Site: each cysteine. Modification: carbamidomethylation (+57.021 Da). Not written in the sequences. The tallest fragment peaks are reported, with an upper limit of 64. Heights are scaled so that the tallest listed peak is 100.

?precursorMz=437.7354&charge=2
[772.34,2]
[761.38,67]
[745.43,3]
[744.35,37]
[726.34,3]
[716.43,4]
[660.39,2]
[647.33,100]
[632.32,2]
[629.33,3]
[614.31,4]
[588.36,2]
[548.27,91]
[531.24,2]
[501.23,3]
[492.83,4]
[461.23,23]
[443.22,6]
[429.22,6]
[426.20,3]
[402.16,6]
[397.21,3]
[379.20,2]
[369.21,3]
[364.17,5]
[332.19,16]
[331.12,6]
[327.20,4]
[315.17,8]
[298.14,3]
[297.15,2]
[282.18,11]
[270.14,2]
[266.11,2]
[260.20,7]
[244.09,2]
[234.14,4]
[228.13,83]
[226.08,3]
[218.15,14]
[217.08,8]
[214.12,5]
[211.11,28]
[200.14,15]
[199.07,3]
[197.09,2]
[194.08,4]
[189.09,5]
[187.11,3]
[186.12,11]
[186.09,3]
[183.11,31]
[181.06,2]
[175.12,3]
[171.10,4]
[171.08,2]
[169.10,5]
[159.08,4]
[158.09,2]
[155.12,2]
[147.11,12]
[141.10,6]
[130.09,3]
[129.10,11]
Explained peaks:
147.11 → y1+
218.15 → y2+
332.19 → y3+
461.23 → y4+
548.27 → y5+
647.33 → y6+
761.38 → y7+
228.13 → b2+
327.20 → b3+
129.10 → y1-H2O+
130.09 → y1-NH3+
315.17 → y3-NH3+
443.22 → y4-H2O+
531.24 → y5-NH3+
744.35 → y7-NH3+
211.11 → b2-NH3+
397.21 → b4-NH3+
200.14 → a2+
429.22 → precursor-NH3++
158.09 → internal NA-CO
169.10 → internal VS-H2O
186.09 → internal NA
186.12 → internal NV-CO
187.11 → internal VS
189.09 → internal SE-CO
199.07 → internal SE-H2O
214.12 → internal NV
217.08 → internal SE
226.08 → internal EN-H2O
244.09 → internal EN
331.12 → internal SEN
402.16 → internal SENA
Sequences that fit: {"LNVSENAK": "very strong"}
Explained intensity: 81%
Cleavages seen: 7 of 7
Protein match: Ribosome-binding protein 1 (MGAL_10B058790, A0A8B6CZE9)
Protein positions: 125-132
Organism: Mytilus galloprovincialis
Precursor neutral mass: 873.456 Da

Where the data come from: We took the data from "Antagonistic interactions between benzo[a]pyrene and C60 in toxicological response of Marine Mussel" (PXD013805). Sample species: Mytilus galloprovincialis. Experimental condition: material: digestive gland. Digestion of the proteins employed trypsin. The instrument in this experiment was LTQ Orbitrap Velos.